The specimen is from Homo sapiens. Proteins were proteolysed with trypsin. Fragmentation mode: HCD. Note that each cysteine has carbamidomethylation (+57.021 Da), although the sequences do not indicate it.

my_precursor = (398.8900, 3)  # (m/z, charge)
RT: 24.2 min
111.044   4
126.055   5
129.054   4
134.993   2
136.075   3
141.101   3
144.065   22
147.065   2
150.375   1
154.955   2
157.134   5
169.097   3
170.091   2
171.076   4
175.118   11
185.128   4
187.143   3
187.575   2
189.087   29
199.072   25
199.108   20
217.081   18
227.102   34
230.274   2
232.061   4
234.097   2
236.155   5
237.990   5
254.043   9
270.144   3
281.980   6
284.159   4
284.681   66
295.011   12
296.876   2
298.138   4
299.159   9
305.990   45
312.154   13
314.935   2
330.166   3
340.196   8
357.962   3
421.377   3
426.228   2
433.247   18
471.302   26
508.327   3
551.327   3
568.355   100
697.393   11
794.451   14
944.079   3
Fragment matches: int. AP-CO = 141.101, int. IA-CO = 157.134, int. AP = 169.097, y1 = 175.118, int. IA = 185.128, a2 = 189.087, b2-H2O = 199.072, int. PE-CO = 199.108, b2 = 217.081, int. PE = 227.102, y4^2 = 236.155, y5^2 = 284.681, int. APE = 298.138, b3-H2O = 312.154, b3 = 330.166, y6-H2O^2 = 340.196, y8^2 = 433.247, y4 = 471.302, y5-NH3 = 551.327, y5 = 568.355, y6 = 697.393, y7 = 794.451
Peptide: DTIAPEPPAKR
Conf.: 0.90
Formula: C52H87N15O17
Calculated monoisotopic mass: 1193.6404 Da
Precursor error: +6.5 ppm
Source protein: Protein CBFA2T2 (CBFA2T2, O43439)
Position in protein: 249-259
Protein's organism: Homo sapiens
Neutral mass: 1193.648 Da